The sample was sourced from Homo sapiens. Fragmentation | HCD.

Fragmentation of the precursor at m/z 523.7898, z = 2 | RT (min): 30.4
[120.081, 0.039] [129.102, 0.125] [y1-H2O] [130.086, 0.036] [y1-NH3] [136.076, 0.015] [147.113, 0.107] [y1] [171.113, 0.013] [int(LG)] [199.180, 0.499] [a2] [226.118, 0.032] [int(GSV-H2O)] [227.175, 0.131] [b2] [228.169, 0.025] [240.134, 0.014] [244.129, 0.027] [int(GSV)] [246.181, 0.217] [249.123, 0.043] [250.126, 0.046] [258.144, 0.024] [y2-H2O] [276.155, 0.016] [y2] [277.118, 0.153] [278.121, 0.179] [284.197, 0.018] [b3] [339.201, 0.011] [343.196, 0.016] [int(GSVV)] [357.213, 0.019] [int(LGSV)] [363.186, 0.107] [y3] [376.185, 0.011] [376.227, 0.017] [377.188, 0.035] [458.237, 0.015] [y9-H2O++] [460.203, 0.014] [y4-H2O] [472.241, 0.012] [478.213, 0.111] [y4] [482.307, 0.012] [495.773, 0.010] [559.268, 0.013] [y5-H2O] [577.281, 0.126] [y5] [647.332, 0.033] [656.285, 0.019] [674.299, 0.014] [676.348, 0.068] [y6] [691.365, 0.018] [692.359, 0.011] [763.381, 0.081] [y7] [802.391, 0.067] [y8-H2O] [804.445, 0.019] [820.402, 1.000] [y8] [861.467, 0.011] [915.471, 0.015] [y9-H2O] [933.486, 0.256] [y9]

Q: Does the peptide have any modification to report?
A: No modifications to list.

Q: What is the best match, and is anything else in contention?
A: ILGSVVDSEK (confident)

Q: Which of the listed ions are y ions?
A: y1, y2, y3, y4, y5, y6, y7, y8 and y9.